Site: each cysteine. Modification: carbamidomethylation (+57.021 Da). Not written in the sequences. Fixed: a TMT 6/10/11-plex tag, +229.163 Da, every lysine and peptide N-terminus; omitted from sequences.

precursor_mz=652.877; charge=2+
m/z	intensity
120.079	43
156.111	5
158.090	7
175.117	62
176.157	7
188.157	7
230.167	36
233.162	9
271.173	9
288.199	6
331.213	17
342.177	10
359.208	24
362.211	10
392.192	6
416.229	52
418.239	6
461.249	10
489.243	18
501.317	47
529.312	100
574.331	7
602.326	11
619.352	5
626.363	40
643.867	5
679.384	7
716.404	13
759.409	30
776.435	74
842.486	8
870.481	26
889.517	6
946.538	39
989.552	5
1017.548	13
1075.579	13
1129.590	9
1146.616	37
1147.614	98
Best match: EGIPPFFIR
Assignment confidence: 99%
Close rivals: none in contention
Modified residues: only the fixed ones; Molecular formula: C61[13C]4H98N13[15N]O14; Matched intensity: 75%; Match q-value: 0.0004; Protein: PCI domain-containing protein (NEMVEDRAFT_v1g20376, A7S347); Organism: Nematostella vectensis
Peak annotations: {"120.079": "imm F", "158.090": "y1-NH3", "175.117": "y1", "230.167": "intact tag", "271.173": "y2-NH3", "288.199": "y2", "331.213": "a1", "342.177": "internal-PPF", "359.208": "b1", "392.192": "internal-PFF", "416.229": "b2", "418.239": "y3-NH3", "489.243": "internal-PPFF", "501.317": "a3", "529.312": "b3", "602.326": "internal-PPFFI", "626.363": "b4", "643.867": "p-H2O++", "679.384": "y5", "759.409": "y6-NH3", "776.435": "y6", "842.486": "a6", "870.481": "b6", "889.517": "y7", "946.538": "y8", "989.552": "a7", "1017.548": "b7"}

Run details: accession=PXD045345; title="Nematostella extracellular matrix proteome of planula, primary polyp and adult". This one is from Nematostella vectensis. Sample details: material: decellularized mesoglea (extracellular matrix). Proteins were cut into peptides with trypsin. The experiment used Q Exactive as its mass spectrometer.